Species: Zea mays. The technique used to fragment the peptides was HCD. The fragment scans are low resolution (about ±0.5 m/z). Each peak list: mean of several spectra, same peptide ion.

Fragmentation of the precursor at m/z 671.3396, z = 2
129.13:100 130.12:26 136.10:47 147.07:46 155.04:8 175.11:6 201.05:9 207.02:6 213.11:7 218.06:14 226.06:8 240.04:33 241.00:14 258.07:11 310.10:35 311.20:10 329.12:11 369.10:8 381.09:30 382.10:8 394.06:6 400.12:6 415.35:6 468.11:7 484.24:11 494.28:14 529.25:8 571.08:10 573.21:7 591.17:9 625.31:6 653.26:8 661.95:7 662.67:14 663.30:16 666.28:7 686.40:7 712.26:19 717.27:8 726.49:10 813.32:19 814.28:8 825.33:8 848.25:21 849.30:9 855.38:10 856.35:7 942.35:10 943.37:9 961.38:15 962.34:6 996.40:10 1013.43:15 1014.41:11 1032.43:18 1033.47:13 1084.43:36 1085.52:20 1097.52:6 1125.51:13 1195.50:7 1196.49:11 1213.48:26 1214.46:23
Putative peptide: KEAAESTMIAYK (prob. 0.99)
Modified residues: none; Elemental formula: C58H96N14O20S; Calculated mass: 1340.6646 Da; Bonds covered: 10 of 11; Stretches of unproven order: S6-T7
Matched peaks:
129.13 100 y1-H2O
130.12 26 none
136.10 47 imm. Y
147.07 46 y1
155.04 8 none
175.11 6 none
201.05 9 none
207.02 6 none
213.11 7 none
218.06 14 none
226.06 8 none
240.04 33 b2-H2O
241.00 14 none
258.07 11 b2
310.10 35 y2
311.20 10 none
329.12 11 b3
369.10 8 none
381.09 30 y3
382.10 8 none
394.06 6 none
400.12 6 b4
415.35 6 none
468.11 7 none
484.24 11 none
494.28 14 y4
529.25 8 b5
571.08 10 none
573.21 7 none
591.17 9 none
625.31 6 y5
653.26 8 none
661.95 7 none
662.67 14 none
663.30 16 none
666.28 7 none
686.40 7 none
712.26 19 none
717.27 8 b7
726.49 10 none
813.32 19 y7
814.28 8 y7 iso1
825.33 8 none
848.25 21 b8
849.30 9 b8 iso1
855.38 10 none
856.35 7 none
942.35 10 y8
943.37 9 none
961.38 15 b9
962.34 6 b9 iso1
996.40 10 y9-NH3
1013.43 15 y9
1014.41 11 none
1032.43 18 b10
1033.47 13 b10 iso1
1084.43 36 y10
1085.52 20 y10 iso1
1097.52 6 none
1125.51 13 none
1195.50 7 none
1196.49 11 y11-NH3
1213.48 26 y11
1214.46 23 y11 iso1